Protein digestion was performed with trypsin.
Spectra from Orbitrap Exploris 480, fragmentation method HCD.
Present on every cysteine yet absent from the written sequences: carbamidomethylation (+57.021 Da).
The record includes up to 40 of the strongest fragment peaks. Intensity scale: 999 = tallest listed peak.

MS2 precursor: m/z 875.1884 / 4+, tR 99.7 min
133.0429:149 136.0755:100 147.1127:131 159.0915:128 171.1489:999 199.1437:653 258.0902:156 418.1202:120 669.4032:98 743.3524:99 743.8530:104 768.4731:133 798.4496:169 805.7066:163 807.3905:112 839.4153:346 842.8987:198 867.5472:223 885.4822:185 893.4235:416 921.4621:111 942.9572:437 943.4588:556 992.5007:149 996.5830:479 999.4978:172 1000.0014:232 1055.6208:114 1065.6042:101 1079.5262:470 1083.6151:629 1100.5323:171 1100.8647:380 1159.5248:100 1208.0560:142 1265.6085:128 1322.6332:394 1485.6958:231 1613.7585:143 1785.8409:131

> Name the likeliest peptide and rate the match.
{"VVVSNRLVESPCCIVTAQYGWSANMERIMK": "99%"}

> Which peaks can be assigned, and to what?
133.0429: Imm-C(cam); 136.0755: Imm-Y; 147.1127: y1; 159.0915: Imm-W; 171.1489: a2; 199.1437: b2; 258.0902: int(PC); 418.1202: int(PCC); 743.3524: y12++; 743.8530: y12++ iso1; 768.4731: b7; 805.7066: y20+++; 842.8987: y14++; 867.5472: b8; 893.4235: y15++; 921.4621: y7; 942.9572: y16++; 943.4588: y16++ iso1; 992.5007: y8; 996.5830: b9; 999.4978: y17++; 1000.0014: y17++ iso1; 1055.6208: a10; 1065.6042: b10-H2O; 1079.5262: y9; 1083.6151: b10; 1100.5323: y28+++; 1100.8647: y28+++ iso1; 1159.5248: y19++; 1208.0560: y20++; 1265.6085: y10; 1322.6332: y11; 1485.6958: y12; 1613.7585: y13; 1785.8409: y15

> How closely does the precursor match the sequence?
theoretical_mz=875.1845; error=+4.5 ppm.

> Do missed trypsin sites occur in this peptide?
2, on the C-terminal side of R6 and R27.

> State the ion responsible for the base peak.
m/z 171.1489 is a2: the first 2 residues (VV), charge 1+, minus CO.

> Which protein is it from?
Heat shock protein 83 (LOC113496266, A0A7E5VSK5), residues 577 to 606.